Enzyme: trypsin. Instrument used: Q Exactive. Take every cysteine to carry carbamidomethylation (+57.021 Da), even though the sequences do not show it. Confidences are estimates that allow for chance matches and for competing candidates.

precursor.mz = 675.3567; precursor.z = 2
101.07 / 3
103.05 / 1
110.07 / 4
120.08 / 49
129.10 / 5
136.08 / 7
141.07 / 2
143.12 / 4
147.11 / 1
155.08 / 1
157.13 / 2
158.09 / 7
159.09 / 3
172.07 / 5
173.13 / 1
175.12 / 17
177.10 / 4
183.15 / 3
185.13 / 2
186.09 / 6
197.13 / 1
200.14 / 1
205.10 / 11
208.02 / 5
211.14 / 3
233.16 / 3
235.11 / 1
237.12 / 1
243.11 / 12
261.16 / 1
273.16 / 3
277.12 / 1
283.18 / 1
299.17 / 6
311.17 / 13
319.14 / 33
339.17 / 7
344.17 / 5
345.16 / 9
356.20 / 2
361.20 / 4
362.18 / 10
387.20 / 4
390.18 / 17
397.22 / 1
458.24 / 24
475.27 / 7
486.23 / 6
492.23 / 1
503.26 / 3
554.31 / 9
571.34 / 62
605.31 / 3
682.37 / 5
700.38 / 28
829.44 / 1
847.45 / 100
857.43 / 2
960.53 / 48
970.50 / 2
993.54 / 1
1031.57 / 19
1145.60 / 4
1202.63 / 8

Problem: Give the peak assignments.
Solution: y(1) +R 175.12; y(2) +W 361.20; y(4) +PL 571.34; y(5) +E 700.38; y(6) +F 847.45; y(7) +L 960.53; y(8) +A 1031.57; y(9) +N 1145.60; y(10) +G 1202.63; b(2) +FG 205.10; b(3) +N 319.14; b(4) +A 390.18; b(5) +L 503.26; y(1)-NH3 158.09; y(2)-NH3 344.17; y(4)-NH3 554.31; y(5)-H2O 682.37; y(6)-H2O 829.44; b(5)-NH3 486.23; a(2) 177.10; a(4) 362.18; a(5) 475.27; internal-AL-CO 157.13; internal-GN 172.07; internal-PL-CO 183.15; internal-AL 185.13; internal-NA 186.09; internal-PL 211.14; internal-LF-CO 233.16; internal-GNA 243.11; internal-LF 261.16; internal-FE 277.12; internal-NAL 299.17; imm F 120.08; imm W 159.09

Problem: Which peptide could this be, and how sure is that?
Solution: FGNALFEPLWR
Confidence in the match: 99%
Runners-up: none